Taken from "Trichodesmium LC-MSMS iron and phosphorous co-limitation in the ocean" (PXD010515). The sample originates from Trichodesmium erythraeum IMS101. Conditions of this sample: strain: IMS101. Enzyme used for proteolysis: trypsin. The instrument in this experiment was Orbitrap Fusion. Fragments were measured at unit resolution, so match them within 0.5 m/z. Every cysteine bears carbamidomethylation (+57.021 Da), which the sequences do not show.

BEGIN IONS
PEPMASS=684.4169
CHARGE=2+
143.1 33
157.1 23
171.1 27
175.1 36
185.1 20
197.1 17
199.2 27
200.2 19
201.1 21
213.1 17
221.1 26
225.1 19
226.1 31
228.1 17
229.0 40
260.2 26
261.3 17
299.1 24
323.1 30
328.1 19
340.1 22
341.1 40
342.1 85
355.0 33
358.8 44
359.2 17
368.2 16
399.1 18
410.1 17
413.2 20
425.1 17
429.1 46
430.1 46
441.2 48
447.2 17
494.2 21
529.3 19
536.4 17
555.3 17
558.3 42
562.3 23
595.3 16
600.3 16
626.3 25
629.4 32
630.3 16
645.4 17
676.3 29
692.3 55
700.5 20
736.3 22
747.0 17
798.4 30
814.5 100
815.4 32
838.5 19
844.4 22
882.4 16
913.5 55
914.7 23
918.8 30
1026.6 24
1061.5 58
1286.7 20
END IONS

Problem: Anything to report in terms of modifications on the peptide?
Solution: No.

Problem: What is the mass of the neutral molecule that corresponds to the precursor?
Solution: The value is 1366.819 Da, the product of (m/z − 1.00728) and 2.

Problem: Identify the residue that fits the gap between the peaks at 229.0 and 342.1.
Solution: The spacing of 113.1 matches leucine or isoleucine (L/I), whose residue mass is 113.1.

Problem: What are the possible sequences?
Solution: IDILVNAAGAGILK
Chance of being right: 0.99

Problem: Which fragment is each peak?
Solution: 260.2 y2, 430.1 y4, 558.3 y6, 629.4 y7, 700.5 y8, 814.5 y9, 913.5 y10, 1026.6 y11, 229.0 b2, 342.1 b3, 413.2 y4-NH3, 536.4 b5-H2O, 201.1 a2, 630.3 y7 iso1, 815.4 y9 iso1

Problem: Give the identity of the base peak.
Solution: The peak at m/z 814.5 belongs to y9, i.e. the last 9 residues (NAAGAGILK), charge 1+.